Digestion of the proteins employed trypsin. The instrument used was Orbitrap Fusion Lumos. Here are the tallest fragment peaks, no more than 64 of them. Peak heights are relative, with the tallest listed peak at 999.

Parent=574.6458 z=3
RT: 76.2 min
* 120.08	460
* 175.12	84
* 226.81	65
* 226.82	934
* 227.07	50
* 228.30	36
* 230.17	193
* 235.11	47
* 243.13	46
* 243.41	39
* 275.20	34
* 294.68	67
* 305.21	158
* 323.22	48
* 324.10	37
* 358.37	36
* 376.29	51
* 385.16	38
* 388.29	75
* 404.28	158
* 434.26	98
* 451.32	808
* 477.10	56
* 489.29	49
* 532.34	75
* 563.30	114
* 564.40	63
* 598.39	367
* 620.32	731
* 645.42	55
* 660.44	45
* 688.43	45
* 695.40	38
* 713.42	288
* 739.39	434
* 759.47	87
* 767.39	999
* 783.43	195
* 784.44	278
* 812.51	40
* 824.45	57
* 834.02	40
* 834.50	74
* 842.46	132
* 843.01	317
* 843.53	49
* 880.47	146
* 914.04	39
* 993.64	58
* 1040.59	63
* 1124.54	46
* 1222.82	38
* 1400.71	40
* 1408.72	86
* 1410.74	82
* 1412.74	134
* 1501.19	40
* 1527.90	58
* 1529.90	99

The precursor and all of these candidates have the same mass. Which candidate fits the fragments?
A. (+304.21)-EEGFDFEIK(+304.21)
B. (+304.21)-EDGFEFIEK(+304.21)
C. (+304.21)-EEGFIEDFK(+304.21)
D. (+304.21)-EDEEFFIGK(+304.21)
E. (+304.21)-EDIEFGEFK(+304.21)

Result: C, (+304.21)-EEGFIEDFK(+304.21). Tally of matched b and y ions: 6 for A, 2 for B, 10 for C, 2 for D and 5 for E.

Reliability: high
Peaks accounted for:
m/z 120.08: F immonium
m/z 243.13: IE internal
m/z 305.21: whole tag
m/z 434.26: b1
m/z 451.32: y1
m/z 563.30: b2
m/z 598.39: y2
m/z 620.32: b3
m/z 695.40: y3-H2O
m/z 713.42: y3
m/z 739.39: a4
m/z 767.39: b4
m/z 824.45: y4-H2O
m/z 842.46: y4
m/z 880.47: b5
m/z 1124.54: b7